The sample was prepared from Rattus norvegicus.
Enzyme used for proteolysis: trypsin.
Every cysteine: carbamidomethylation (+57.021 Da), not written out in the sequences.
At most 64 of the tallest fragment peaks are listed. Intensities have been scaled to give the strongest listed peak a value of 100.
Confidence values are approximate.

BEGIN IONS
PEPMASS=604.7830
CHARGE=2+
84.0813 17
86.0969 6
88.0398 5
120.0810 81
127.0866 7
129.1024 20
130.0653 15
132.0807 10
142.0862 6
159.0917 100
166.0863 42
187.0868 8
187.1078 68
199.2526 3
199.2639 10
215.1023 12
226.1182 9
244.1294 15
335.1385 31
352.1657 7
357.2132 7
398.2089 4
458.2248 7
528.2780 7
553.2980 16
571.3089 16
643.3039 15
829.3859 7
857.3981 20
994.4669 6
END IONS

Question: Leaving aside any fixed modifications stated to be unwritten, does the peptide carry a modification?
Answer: No, none to report.

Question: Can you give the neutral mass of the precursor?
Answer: First m/z − 1.00728, then × 2: 1207.551 Da.

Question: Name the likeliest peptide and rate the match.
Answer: DVDKLNGDWF [99%]

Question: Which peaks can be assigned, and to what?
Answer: 159.0917 [immonium W], 120.0810 [immonium F], 187.1078 [a2], 166.0863 [y1], 857.3981 [b8], 84.0813 [immonium K-NH3], 571.3089 [b5], 553.2980 [b5-H2O], 244.1294 [internal-DK], 215.1023 [b2], 458.2248 [b4], 352.1657 [y2], 357.2132 [internal-DKL], 994.4669 [y8], 86.0969 [immonium L/I], 88.0398 [a1]

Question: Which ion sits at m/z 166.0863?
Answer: The peak at m/z 166.0863 is the ion y1, which here means the last residue (F), charge 1+.

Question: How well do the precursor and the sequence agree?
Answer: The theoretical value, m/z 604.7828, yields a relative error of +0.4 ppm.

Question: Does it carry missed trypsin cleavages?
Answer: No cut occurred after K4, so the count is 1.